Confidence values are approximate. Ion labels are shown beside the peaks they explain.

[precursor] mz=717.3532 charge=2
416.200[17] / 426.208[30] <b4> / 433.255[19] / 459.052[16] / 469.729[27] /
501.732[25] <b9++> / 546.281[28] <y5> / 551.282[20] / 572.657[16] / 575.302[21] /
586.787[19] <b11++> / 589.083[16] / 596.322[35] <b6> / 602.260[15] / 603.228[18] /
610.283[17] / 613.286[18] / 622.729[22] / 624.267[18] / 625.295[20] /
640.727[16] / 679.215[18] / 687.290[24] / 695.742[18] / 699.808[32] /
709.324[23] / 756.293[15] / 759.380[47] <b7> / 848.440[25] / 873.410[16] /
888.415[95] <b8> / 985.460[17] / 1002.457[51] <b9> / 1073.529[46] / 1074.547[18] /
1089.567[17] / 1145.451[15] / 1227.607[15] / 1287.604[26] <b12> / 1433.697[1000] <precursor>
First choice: GRPDGLYENVADK (99%)
PTMs: none | Formula: C61H96N18O22 | Calculated mass: 1432.6947 Da | Precursor mass error: -2.0 ppm | Bonds covered: 7 of 12 | From protein: chitinase (chia.1, A0A8C9ZMC9) | Neutral mass: 1432.692 Da

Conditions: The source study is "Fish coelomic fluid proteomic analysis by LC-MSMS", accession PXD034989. Peptides were generated by digestion with trypsin. Instrument | timsTOF Pro.